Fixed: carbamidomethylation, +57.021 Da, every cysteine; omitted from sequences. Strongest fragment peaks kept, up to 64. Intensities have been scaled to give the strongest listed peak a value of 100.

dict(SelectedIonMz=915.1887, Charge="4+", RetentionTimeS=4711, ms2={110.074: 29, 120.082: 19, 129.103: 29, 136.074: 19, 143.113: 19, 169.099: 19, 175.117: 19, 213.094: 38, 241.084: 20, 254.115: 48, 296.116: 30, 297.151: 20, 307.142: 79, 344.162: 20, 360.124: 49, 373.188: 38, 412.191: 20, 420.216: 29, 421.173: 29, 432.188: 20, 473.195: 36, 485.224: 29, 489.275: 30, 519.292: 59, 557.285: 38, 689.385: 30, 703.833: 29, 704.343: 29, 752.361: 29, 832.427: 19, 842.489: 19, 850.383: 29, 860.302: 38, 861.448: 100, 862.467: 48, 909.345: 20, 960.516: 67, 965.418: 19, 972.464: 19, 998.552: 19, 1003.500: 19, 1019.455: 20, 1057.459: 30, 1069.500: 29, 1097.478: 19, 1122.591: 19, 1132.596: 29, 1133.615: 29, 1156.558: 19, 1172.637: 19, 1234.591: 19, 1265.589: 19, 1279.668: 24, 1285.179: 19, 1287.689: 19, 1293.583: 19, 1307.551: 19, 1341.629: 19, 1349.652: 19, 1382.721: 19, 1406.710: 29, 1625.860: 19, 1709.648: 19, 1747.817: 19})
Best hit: ALEKDPDCQHVLPM(+15.99)DPSSNDLFTAVGDGIVLCK - 90%
Mods: oxidation on M14
Molecular formula: C156H249N41O54S3
Matched intensity: 35%
Cleavages seen: 11 of 32
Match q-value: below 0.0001
Neutral mass: 3656.726 Da
Fragment ions: 120.082 [immonium F], 129.103 [y1-H2O], 307.142 [y2], 373.188 [internal VLC], 519.292 [y4], 557.285 [b5], 703.833 [b12 2+], 752.361 [b13 2+], 861.448 [y8], 960.516 [y9], 1057.459 [b9], 1069.500 [y20-NH3 2+], 1132.596 [y11], 1265.589 [a11], 1279.668 [y12], 1293.583 [b11]

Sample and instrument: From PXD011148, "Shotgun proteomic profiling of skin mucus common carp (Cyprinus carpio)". The sample was prepared from Cyprinus carpio. Sample conditions: material: skin mucus; treatment: Ichthyophthirius multifiliis exposure by cohabitation; time: 9 days post-exposure; group: exposed 9 days. The proteins were cleaved with trypsin. Mass spectrometer used: TripleTOF 5600.